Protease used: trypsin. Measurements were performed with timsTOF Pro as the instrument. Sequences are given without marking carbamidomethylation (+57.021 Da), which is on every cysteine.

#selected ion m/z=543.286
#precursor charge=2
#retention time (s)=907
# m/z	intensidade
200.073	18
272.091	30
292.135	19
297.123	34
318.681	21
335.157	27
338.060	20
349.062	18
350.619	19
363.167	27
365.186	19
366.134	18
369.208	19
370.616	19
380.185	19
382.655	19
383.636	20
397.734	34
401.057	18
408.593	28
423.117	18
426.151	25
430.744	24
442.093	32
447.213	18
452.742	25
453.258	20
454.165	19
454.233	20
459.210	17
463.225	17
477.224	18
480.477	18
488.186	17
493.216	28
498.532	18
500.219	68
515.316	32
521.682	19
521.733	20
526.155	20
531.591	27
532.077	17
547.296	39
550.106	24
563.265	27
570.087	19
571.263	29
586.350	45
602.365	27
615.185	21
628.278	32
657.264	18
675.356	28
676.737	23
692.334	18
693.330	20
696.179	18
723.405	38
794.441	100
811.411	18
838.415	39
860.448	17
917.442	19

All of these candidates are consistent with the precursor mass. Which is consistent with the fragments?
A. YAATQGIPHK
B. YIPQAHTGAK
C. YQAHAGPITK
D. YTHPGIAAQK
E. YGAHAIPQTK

Which one? C, YQAHAGPITK.

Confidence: 99%
Annotation: 292.135 is b2, 363.167 is b3, 369.208 is int(GPIT), 397.734 is y8++, 452.742 is y9-H2O++, 500.219 is b4, 515.316 is y5, 571.263 is b5, 586.350 is y6, 628.278 is b6, 723.405 is y7, 794.441 is y8, 838.415 is b8